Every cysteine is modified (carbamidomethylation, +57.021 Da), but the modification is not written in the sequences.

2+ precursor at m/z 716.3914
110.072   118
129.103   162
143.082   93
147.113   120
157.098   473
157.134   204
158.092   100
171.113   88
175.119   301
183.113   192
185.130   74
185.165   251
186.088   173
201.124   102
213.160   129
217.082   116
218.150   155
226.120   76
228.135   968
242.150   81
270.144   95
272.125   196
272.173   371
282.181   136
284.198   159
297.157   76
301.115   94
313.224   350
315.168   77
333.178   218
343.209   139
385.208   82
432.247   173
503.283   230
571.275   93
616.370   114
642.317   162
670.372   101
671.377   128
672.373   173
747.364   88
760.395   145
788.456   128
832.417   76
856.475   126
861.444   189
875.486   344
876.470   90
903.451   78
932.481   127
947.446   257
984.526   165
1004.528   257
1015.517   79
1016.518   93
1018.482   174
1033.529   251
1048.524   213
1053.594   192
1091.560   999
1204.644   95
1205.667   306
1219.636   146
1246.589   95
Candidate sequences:
* VGAISESATLAVDAK [near certain]
Modifications: none; Molecular formula: C61H106N16O23; Precursor error: +4.6 ppm; Intensity explained: 41%; Backbone bonds with an ion: 12 of 14
Identified fragments:
- 147.113: y1
- 218.150: y2
- 333.178: y3
- 432.247: y4
- 503.283: y5
- 616.370: y6
- 788.456: y8
- 875.486: y9
- 1004.528: y10
- 1091.560: y11
- 1204.644: y12
- 157.098: b2
- 228.135: b3
- 201.124: y2-NH3
- 315.168: y3-H2O
- 129.103: a2
- 242.150: internal GAI
- 284.198: internal LAV

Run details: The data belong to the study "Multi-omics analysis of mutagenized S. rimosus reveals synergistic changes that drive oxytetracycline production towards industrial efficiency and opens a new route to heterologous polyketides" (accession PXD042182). The specimen is from Streptomyces rimosus subsp. rimosus. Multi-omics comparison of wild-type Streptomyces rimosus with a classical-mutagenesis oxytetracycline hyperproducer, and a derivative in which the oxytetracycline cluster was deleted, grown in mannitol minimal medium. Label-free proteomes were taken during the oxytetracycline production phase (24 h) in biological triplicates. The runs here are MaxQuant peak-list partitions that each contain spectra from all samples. Conditions of this sample: material: cells. Digestion protease: trypsin. MS instrument: Q Exactive HF. Fragment m/z values are singly charged equivalents where a charge could be assigned, and as recorded otherwise.